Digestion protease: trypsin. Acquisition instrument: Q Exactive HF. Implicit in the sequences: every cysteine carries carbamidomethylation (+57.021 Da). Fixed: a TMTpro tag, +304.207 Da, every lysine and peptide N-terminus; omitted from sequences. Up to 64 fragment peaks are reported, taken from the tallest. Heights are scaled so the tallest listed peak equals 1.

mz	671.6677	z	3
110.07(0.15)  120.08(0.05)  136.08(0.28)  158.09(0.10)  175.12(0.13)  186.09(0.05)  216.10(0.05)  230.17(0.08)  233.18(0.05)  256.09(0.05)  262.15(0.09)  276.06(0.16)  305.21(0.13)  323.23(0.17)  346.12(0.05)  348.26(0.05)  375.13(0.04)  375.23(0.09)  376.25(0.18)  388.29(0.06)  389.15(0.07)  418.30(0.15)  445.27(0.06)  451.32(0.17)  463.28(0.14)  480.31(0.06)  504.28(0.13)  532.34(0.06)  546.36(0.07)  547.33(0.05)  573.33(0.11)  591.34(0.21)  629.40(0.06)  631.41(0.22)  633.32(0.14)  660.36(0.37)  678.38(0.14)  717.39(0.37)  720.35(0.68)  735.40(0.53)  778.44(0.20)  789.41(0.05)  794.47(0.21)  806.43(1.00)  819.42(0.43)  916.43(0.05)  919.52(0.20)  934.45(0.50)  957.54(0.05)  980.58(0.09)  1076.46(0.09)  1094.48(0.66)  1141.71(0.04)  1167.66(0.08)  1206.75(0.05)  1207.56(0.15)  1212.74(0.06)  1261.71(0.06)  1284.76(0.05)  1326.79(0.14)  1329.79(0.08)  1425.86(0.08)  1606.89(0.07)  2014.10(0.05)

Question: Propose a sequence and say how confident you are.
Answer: ASQSGALCDVSEELSR
Est. probability: 0.99

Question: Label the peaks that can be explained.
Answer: 175.12 (y1); 262.15 (y2); 375.23 (y3); 504.28 (y4); 633.32 (y5); 720.35 (y6); 819.42 (y7); 934.45 (y8); 1094.48 (y9); 1207.56 (y10); 376.25 (b1); 463.28 (b2); 591.34 (b3); 678.38 (b4); 735.40 (b5); 806.43 (b6); 919.52 (b7); 158.09 (y1-NH3); 916.43 (y8-H2O); 1076.46 (y9-H2O); 445.27 (b2-H2O); 573.33 (b3-H2O); 660.36 (b4-H2O); 717.39 (b5-H2O); 789.41 (b6-NH3); 348.26 (a1); 778.44 (a6); 216.10 (internal-SQ); 276.06 (internal-CD); 346.12 (internal-SEE); 375.13 (internal-CDV); 389.15 (internal-LCD); 305.21 (cleaved tag)

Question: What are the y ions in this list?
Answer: y1, y2, y3, y4, y5, y6, y7, y8, y9 and y10.